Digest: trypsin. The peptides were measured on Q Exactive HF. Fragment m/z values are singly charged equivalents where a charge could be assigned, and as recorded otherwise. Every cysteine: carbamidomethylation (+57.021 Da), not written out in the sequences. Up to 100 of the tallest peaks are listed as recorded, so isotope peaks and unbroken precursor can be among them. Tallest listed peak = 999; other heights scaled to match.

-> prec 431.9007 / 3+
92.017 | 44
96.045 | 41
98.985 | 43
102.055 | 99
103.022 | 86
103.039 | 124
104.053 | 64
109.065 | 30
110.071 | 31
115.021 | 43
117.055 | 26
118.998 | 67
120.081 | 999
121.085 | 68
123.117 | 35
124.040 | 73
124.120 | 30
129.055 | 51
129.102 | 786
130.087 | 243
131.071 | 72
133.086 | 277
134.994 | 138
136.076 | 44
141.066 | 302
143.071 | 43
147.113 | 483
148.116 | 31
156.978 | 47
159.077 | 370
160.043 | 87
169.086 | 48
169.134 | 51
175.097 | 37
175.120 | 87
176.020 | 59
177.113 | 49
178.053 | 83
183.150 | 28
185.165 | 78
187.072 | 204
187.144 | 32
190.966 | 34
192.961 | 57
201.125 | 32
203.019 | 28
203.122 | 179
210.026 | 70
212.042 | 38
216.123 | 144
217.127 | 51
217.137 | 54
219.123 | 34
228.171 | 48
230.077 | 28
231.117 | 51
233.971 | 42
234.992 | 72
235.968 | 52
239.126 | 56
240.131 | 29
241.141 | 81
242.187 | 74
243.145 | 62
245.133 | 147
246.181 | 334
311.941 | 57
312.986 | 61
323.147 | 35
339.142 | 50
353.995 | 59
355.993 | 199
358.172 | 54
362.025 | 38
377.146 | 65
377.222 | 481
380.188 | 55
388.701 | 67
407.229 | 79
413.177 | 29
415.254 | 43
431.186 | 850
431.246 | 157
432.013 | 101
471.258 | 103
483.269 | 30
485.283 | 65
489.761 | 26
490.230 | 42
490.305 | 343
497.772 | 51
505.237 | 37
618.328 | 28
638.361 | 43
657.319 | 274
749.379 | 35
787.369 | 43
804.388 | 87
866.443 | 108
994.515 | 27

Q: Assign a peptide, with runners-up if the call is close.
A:
1. GEIKNDFIMVK, probability 99%

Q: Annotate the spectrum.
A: imm. E 102.06; imm. M 104.05; imm. F 120.08; imm. F iso1 121.09; y1-H2O 129.10; y1-NH3 130.09; y1 147.11; y1 iso1 148.12; a2 159.08; b2 187.07; int(MV-CO) 203.12; int(IM-CO) 217.14; y2-H2O 228.17; int(ND) 230.08; int(MV) 231.12; int(IK) 242.19; int(KN) 243.15; int(IM) 245.13; y2 246.18; int(KND) 358.17; int(NDF) 377.15; y3 377.22; int(IKND) 471.26; int(NDFI) 490.23; y4 490.31; y8^2 497.77; int(KNDF) 505.24; b6 657.32; b7-NH3 787.37; b7 804.39; y7 866.44

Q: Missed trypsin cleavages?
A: The chain stayed uncut after K4, which makes 1.

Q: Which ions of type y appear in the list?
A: y1, y2, y3, y4, y7 and y8.

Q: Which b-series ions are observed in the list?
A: b2, b6 and b7.

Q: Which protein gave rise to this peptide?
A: Large ribosomal subunit protein uL3 (RPL3, P14126, Saccharomyces cerevisiae), residues 315 to 325.